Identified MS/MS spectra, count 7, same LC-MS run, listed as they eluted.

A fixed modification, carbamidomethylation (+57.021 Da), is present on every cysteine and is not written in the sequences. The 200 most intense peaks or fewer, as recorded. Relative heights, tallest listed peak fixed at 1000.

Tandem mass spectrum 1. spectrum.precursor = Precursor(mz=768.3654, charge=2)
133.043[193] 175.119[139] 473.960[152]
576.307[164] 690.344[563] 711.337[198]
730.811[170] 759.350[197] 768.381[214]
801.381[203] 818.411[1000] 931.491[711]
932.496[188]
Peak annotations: 818.411 (y8), 931.491 (y9), 690.344 (y7), 801.381 (y8-NH3), 759.350 (parent-H2O++), 133.043 (C(cam) immonium), 932.496 (y9 isotope), 576.307 (y6), 175.119 (y1)
Assignment: SDCK[GG]IQNGTSGVR
Assignment confidence: 90%

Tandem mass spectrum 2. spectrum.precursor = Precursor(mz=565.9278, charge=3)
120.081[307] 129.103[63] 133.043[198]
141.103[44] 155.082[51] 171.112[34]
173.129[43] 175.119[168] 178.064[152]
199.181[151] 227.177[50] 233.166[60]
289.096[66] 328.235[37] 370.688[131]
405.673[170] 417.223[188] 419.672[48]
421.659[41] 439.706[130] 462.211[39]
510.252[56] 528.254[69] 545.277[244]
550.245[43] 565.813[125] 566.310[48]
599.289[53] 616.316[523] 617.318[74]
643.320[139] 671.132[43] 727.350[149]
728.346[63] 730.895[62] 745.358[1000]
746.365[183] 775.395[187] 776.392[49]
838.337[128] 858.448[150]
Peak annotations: 745.358 (y6), 616.316 (y5), 120.081 (F immonium), 545.277 (y4), 133.043 (a1), 417.223 (y3), 746.365 (y6 isotope), 175.119 (y1), 858.448 (y7), 727.350 (y6-H2O), 838.337 (b5), 617.318 (y5 isotope), 528.254 (y4-NH3), 289.096 (b2), 599.289 (y5-NH3), 419.672 (b5++), 550.245 (K[GG]CF internal)
Assignment: CQK[GG]CFIEAQNQR
Assignment confidence: 99%

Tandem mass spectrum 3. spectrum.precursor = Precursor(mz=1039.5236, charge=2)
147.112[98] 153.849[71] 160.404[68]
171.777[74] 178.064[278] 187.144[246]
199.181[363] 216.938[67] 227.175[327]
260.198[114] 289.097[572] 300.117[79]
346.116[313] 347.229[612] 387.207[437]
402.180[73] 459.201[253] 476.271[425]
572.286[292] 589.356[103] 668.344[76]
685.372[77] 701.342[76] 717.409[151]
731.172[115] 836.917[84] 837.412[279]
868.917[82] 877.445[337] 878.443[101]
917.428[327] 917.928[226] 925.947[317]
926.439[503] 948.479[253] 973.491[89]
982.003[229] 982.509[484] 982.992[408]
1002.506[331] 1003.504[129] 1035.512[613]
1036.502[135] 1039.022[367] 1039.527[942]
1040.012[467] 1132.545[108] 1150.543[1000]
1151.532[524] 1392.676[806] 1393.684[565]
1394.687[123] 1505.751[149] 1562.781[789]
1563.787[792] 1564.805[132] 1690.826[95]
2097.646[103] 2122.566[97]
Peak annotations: 1150.543 (y10), 1039.527 (parent++ isotope), 1392.676 (y11), 1563.787 (y13 isotope), 1562.781 (y13), 1035.512 (y9), 347.229 (y3), 289.097 (CQ internal), 1393.684 (y11 isotope), 387.207 (b3), 476.271 (y4), 1039.022 (parent++), 199.181 (a2), 877.445 (y7), 227.175 (b2), 917.428 (y15-NH3++), 925.947 (y15++), 346.116 (CQG internal), 572.286 (b5), 837.412 (y14-NH3++), 459.201 (LCQG internal), 948.479 (y8), 917.928 (y15-NH3++ isotope), 717.409 (y6), 1505.751 (y12), 1394.687 (y11 2nd isotope), 260.198 (y2), 1132.545 (y10-H2O), 589.356 (y5), 878.443 (y7 isotope), 147.112 (y1), 1690.826 (y14), 973.491 (y16-H2O++), 836.917 (y14-H2O++), 685.372 (b6), 668.344 (b6-NH3), 402.180 (LCQ internal)
Assignment: ILCQGLK[GG]DSACQLESLK as its M+1 isotope
Assignment confidence: 99%

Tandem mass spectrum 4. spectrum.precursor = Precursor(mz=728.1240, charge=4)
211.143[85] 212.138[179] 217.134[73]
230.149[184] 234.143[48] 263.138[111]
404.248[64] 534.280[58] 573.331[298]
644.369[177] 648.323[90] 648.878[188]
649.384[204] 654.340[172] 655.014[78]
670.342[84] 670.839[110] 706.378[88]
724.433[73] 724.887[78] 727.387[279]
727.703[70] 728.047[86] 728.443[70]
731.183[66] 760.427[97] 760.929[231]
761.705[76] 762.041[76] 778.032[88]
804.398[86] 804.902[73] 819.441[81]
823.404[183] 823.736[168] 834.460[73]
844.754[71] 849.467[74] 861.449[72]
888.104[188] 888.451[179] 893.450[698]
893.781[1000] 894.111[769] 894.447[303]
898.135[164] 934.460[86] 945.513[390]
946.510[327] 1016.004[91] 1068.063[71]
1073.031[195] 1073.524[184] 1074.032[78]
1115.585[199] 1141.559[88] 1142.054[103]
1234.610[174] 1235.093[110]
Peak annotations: 893.781 (y22+++ isotope), 894.111 (y22+++ 2nd isotope), 893.450 (y22+++), 894.447 (y22+++ 3rd isotope), 1115.585 (y10), 1073.031 (y18++), 230.149 (b2), 1073.524 (y18++ isotope), 823.404 (y20+++), 212.138 (b2-H2O), 888.451 (b14-NH3++), 1234.610 (y20++), 823.736 (y20+++ isotope), 1142.054 (y19++ isotope), 1016.004 (y17++), 648.323 (PLWHN internal), 1141.559 (y19++), 934.460 (y16++), 804.398 (y14++), 670.342 (y22++++), 1074.032 (y18++ 2nd isotope), 655.014 (b16+++), 804.902 (y14++ isotope), 404.248 (y4), 534.280 (PLWH internal), 234.143 (y2)
Assignment: TKPLWHNYFLCGFKGIQEHFGLSK as its M+2 isotope
Assignment confidence: 90%

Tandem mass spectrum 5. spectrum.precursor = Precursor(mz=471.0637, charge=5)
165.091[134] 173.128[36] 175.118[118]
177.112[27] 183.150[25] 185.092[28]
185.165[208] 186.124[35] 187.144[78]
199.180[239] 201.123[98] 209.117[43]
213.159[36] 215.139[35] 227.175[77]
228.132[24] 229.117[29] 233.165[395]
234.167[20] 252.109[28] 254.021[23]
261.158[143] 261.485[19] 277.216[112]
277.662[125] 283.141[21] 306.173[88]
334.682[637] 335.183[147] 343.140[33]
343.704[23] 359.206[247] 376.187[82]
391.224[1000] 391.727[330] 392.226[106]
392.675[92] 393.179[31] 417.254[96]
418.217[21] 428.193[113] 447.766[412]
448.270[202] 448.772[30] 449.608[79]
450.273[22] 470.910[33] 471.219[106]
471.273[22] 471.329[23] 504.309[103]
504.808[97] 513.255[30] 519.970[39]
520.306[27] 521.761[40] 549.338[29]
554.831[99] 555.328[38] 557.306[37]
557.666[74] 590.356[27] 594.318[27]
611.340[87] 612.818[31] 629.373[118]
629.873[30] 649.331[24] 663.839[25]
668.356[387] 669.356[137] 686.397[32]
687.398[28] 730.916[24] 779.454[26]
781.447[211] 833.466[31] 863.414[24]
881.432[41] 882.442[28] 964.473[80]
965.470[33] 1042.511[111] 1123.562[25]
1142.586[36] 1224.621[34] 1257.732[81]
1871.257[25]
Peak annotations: 391.224 (y7++), 334.682 (y6++), 447.766 (y8++), 233.165 (a2), 668.356 (y6), 391.727 (y7++ isotope), 199.180 (LI-CO internal), 781.447 (y7), 448.270 (y8++ isotope), 335.183 (y6++ isotope), 261.158 (b2), 669.356 (y6 isotope), 277.662 (y4++), 175.118 (y1), 1042.511 (b9), 392.226 (y7++ 2nd isotope), 504.309 (y9++), 554.831 (y10++), 201.123 (LS internal), 504.808 (y9++ isotope), 417.254 (y3), 306.173 (y5++), 611.340 (y5), 376.187 (b3), 187.144 (TL-CO internal), 227.175 (LI internal), 521.761 (b9++), 555.328 (y10++ isotope), 173.128 (LS-CO internal), 215.139 (TL internal), 1224.621 (b11-H2O), 612.818 (b11-H2O++), 448.772 (y8++ 2nd isotope), 229.117 (LD internal), 252.109 (HN internal), 594.318 (y5-NH3), 1123.562 (b10-H2O), 228.132 (LGG internal), 234.167 (a2 isotope)
Assignment: FLDLSLHDTVTTLILGGHNKR as its M+1 isotope
Assignment confidence: 99%

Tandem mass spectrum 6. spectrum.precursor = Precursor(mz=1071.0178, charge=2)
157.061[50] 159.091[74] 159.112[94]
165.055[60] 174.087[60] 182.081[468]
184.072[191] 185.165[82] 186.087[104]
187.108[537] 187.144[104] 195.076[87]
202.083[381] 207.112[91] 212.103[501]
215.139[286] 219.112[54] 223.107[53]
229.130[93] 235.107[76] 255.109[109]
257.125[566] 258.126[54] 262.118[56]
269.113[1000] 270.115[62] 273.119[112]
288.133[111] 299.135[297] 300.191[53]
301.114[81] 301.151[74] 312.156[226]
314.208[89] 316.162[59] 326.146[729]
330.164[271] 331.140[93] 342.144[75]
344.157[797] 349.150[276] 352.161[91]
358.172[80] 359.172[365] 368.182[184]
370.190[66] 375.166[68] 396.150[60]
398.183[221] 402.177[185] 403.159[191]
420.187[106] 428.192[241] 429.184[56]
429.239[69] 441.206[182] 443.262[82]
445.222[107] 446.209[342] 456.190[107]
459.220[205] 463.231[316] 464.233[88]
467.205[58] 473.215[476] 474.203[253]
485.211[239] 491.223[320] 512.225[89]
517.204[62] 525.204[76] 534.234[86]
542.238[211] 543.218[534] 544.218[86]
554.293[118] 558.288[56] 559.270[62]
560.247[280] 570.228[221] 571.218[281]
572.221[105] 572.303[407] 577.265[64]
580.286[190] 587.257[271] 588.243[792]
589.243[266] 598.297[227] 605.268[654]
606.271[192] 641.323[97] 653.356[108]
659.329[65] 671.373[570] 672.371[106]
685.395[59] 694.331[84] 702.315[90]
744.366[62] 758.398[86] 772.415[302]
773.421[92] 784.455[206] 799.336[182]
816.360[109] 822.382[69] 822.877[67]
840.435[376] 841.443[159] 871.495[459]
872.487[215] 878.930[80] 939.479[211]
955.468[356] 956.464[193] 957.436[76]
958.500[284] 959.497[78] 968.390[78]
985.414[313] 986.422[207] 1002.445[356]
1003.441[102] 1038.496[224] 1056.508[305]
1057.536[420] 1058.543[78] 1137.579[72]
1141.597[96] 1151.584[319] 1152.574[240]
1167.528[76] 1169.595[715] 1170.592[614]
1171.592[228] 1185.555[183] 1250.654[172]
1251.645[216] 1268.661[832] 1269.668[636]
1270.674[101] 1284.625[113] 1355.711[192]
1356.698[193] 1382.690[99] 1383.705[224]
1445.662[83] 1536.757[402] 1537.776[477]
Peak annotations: 269.113 (y2), 344.157 (b4), 588.243 (b6-NH3), 326.146 (b4-H2O), 605.268 (b6), 257.125 (b3), 473.215 (b5-H2O), 182.081 (y1), 572.303 (LK[GG]DT internal), 1536.757 (y12), 840.435 (PNWSLK[GG] internal), 359.172 (FNP internal), 1002.445 (b9), 491.223 (b5), 463.231 (a5), 985.414 (b9-NH3), 349.150 (NSF internal), 587.257 (b6-H2O), 330.164 (DTL internal), 589.243 (b6-NH3 isotope), 474.203 (b5-NH3), 485.211 (PNWS internal), 598.297 (PNWSL internal), 312.156 (DTL-H2O internal), 398.183 (PNW internal), 939.479 (y7), 986.422 (b9-NH3 isotope), 459.220 (K[GG]DT internal), 606.271 (b6 isotope), 368.182 (y3), 441.206 (K[GG]DT-H2O internal), 799.336 (b8-NH3), 841.443 (PNWSLK[GG] internal isotope), 273.119 (ANS internal), 255.109 (ANS-H2O internal), 816.360 (b8), 420.187 (ANSF internal), 1003.441 (b9 isotope), 331.140 (NSF-H2O internal), 229.130 (a3), 702.315 (b7), 512.225 (NPNW internal), 314.208 (TLV internal), 464.233 (a5 isotope), 443.262 (SLK[GG] internal), 159.091 (W immonium), 822.382 (b14-NH3++), 822.877 (b14-NH3++ isotope), 270.115 (y2 isotope), 316.162 (a4), 558.288 (SLK[GG]D internal), 258.126 (b3 isotope), 300.191 (LVS internal)
Assignment: AANSFNPNWSLK[GG]DTLVSY
Assignment confidence: 99%

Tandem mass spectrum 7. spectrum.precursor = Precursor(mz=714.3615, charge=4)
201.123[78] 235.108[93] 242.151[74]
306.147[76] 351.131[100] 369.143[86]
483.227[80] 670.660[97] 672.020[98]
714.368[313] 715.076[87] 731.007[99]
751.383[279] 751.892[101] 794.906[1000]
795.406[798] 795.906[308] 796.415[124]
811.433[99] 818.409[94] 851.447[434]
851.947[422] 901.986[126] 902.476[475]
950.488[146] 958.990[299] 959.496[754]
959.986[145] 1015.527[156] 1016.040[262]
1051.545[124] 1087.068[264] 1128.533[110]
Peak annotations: 794.906 (y13++), 795.406 (y13++ isotope), 959.496 (y16++), 851.447 (y14++), 851.947 (y14++ isotope), 795.906 (y13++ 2nd isotope), 751.383 (y12++), 1087.068 (y19++), 1016.040 (y17++), 950.488 (y16-H2O++), 901.986 (y15++), 796.415 (y13++ 3rd isotope), 1051.545 (y18++), 818.409 (y6), 235.108 (YA internal), 201.123 (SL internal), 306.147 (YAA internal)
Assignment: ETSSLYAALN[Deamidated]TLSAVREEVESQK[GG]GR as its M+1 isotope
Assignment confidence: 90%

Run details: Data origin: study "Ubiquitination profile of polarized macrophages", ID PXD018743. Organism: Mus musculus. Proteolytic enzyme: trypsin. Setup: Q Exactive, HCD.